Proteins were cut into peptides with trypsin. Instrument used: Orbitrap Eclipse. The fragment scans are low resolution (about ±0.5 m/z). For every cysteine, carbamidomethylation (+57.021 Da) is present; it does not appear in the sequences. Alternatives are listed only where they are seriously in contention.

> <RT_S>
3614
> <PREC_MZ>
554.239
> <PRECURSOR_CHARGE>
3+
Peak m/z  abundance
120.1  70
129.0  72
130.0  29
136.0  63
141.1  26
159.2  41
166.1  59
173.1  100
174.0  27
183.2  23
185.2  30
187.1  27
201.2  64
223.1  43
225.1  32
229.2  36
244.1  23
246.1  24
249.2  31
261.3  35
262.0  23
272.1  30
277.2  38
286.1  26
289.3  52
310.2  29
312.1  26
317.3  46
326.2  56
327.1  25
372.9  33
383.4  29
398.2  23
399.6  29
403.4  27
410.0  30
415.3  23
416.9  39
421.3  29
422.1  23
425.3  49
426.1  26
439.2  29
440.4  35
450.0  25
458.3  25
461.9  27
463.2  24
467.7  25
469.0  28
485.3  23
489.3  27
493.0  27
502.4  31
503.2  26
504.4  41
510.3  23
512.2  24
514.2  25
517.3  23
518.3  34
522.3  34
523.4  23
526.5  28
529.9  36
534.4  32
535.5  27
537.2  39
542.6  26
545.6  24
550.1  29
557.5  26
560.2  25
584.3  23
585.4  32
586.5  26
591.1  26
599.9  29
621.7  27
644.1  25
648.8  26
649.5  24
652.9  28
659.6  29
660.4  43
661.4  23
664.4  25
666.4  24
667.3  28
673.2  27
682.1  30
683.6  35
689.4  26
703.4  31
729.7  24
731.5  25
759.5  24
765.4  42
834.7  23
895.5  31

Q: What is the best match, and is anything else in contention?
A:
#1 TVSTDVGAATGDFESGM(+15.99) (very strong)

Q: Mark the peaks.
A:
166.1: y1 +M(+15.99)
223.1: y2 +G
310.2: y3 +S
439.2: y4 +E
201.2: b2 +TV
504.4: b5 +STD
660.4: b7 +VG
731.5: b8 +A
173.1: a2
120.1: Imm-F
661.4: b7 M+1

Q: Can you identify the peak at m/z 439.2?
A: m/z 439.2 is identified as y4, representing the last 4 residues (ESGM), charge 1+.